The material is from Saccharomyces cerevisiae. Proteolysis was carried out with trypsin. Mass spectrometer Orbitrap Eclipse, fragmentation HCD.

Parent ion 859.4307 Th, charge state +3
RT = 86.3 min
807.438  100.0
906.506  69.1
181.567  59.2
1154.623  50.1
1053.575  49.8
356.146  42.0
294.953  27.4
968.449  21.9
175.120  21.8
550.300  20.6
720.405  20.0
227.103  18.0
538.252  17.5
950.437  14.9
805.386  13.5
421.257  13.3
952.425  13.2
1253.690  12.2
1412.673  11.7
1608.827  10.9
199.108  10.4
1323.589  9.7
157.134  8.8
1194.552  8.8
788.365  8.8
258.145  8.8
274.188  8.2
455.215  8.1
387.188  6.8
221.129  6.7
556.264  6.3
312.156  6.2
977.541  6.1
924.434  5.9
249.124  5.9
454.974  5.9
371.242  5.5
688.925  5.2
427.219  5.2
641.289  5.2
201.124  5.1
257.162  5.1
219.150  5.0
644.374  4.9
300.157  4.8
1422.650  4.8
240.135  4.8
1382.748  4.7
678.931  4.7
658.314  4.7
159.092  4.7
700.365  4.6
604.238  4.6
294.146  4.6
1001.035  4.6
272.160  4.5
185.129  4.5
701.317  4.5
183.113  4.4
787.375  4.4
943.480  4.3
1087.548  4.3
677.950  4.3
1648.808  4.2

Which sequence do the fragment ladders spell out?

Precursor neutral mass is 2575.270 Da (m/z 859.4307, charge state 3+).

For the y series, read from the C-terminus and start from water plus a proton (19.018):
y1 175.120: +156.102 = R
y2 274.188: +99.068 = V
y3 421.257: +147.069 = F
y4 550.300: +129.043 = E
y? 720.405: +170.105 = possibly A + V, or G + L/I
y? 807.438: +87.033 = S
y? 906.506: +99.068 = V
y? 1053.575: +147.069 = F
y? 1154.623: +101.048 = T
y? 1253.690: +99.067 = V
y? 1608.827: +355.137 = residues not identified by this step
Delta mass, final y ion to intact peptide (MH+): 967.45 = residues not identified by this step

With a proton (1.007) as the starting point, the b ladder from the N-terminus reads:
b2 185.129: +184.122 = possibly A + L/I
b3 272.160: +87.031 = S
b? 658.314: +386.154 = residues not identified by this step
b? 805.386: +147.072 = F
b? 968.449: +163.063 = Y
b? 1194.552: +226.103 = possibly E + P
b? 1323.589: +129.037 = E
b? 1422.650: +99.061 = V

Partial sequence: <gap 184.122>S<gap 386.154>FY<gap 226.103>EVTFVS<gap 170.105>EFVR.

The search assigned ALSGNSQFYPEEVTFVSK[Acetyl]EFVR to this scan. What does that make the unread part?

- AL: calculated 184.121, observed 184.122
- GNSQ: calculated 386.155, observed 386.154
- PE: calculated 226.095, observed 226.103
- K[Acetyl]: calculated 170.106, observed 170.105
The whole peptide comes to 2575.259 Da, against 2575.270 measured.

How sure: 0.99
Matched peaks:
- y6, 807.438
- y7, 906.506
- y9, 1154.623
- y8, 1053.575
- internal PEE, 356.146
- b9, 968.449
- y1, 175.120
- y4, 550.300
- y5, 720.405
- internal PE, 227.103
- b9-H2O, 950.437
- b8, 805.386
- y3, 421.257
- y10, 1253.690
- y13, 1608.827
- internal PE-CO, 199.108
- b12, 1323.589
- a2, 157.134
- b11, 1194.552
- b8-NH3, 788.365
- internal SK[Acetyl], 258.145
- y2, 274.188
- internal PEEV, 455.215
- internal SK[Acetyl]E, 387.188
- internal TF-CO, 221.129
- internal PEEVT, 556.264
- internal TF, 249.124
- b7-NH3, 641.289
- internal LS, 201.124
- y2-NH3, 257.162
- internal K[Acetyl]E, 300.157
- b13, 1422.650
- internal SK[Acetyl]-H2O, 240.135
- b7, 658.314
- b3, 272.160
- b2, 185.129
- internal LS-H2O, 183.113
- b8-H2O, 787.375